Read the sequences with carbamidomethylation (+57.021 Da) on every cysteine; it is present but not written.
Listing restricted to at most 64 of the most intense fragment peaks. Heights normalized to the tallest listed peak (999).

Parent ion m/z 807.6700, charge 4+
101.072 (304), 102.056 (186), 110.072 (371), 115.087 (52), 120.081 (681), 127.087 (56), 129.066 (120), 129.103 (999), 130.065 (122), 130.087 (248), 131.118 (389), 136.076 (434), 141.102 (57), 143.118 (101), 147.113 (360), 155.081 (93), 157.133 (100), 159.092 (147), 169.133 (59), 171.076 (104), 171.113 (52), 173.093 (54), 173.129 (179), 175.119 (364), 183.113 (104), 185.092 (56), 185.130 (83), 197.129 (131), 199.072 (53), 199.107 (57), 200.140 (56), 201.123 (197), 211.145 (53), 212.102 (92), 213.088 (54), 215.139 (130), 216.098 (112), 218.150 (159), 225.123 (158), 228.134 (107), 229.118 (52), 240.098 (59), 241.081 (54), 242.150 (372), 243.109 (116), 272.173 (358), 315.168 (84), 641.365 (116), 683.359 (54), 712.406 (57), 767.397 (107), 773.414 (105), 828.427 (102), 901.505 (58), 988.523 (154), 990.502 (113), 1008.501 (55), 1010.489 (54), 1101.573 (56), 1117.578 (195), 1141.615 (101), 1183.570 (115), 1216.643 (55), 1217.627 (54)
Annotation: 147.11 is y1 +K | 218.15 is y2 +A | 773.41 is y7 | 901.51 is y8 +K | 988.52 is y9 +S | 1117.58 is y10 +E | 1216.64 is y11 +V | 242.15 is b2 +LQ | 129.10 is y1-H2O | 130.09 is y1-NH3 | 200.14 is y2-H2O | 201.12 is y2-NH3 | 225.12 is b2-NH3 | 101.07 is immonium Q | 102.06 is immonium E
Proposed peptide: LQQENSILRDALN(deam)QATSQVESKQNAELAK (0.20); LQQEN(deam)SILRDALNQATSQVESKQNAELAK (0.20); LQQENSILRDALNQATSQ(deam)VESKQNAELAK (0.20); LQQENSILRDALNQATSQVESKQNAELAK via the M+1 peak (0.10)
Neutral mass: 3226.651 Da

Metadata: Origin (species): Homo sapiens. Conditions of this sample: material: peripheral blood mononuclear cells; treatment: inflammatory stimulation; extract: cytoplasmic protein fraction; method: Q Exactive, shotgun LC-MS/MS. Digest: trypsin. The fragmentation method was HCD.